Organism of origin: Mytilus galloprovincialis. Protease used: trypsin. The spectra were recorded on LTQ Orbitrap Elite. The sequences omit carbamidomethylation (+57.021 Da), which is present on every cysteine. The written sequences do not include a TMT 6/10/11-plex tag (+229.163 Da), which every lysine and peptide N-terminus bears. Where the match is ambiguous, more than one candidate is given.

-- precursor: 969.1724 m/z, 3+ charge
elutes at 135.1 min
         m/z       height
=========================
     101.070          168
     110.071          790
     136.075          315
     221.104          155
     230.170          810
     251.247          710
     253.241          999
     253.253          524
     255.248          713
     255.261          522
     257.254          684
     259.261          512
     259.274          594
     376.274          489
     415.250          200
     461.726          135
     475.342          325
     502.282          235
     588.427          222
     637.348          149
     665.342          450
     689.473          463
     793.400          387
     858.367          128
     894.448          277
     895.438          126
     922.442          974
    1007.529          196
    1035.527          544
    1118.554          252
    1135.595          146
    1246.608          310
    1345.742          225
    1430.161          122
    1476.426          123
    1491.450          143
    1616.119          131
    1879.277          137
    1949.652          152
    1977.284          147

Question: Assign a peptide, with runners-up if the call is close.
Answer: GQSYQELM[Oxidation]QHLGDGNEALTLVK (confidence 0.99)

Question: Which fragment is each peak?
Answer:
- imm. Q, 101.070
- imm. H, 110.071
- imm. Y, 136.075
- cleaved tag, 230.170
- y1, 376.274
- b2, 415.250
- y2, 475.342
- b3, 502.282
- y3, 588.427
- a4, 637.348
- b4, 665.342
- y4, 689.473
- b5, 793.400
- a6, 894.448
- b6, 922.442
- a7, 1007.529
- b7, 1035.527
- y11, 1345.742

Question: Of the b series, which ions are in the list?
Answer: b2, b3, b4, b5, b6 and b7.

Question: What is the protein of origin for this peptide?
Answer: Advillin (MGAL_10B091153, A0A8B6C2D1), residues 744 to 765 (not unique: other genes encoding it, 1).

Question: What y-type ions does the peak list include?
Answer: y1, y2, y3, y4 and y11.

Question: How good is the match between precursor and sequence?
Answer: The calculated m/z equals 969.1758; accordingly, the error equals -3.6 ppm.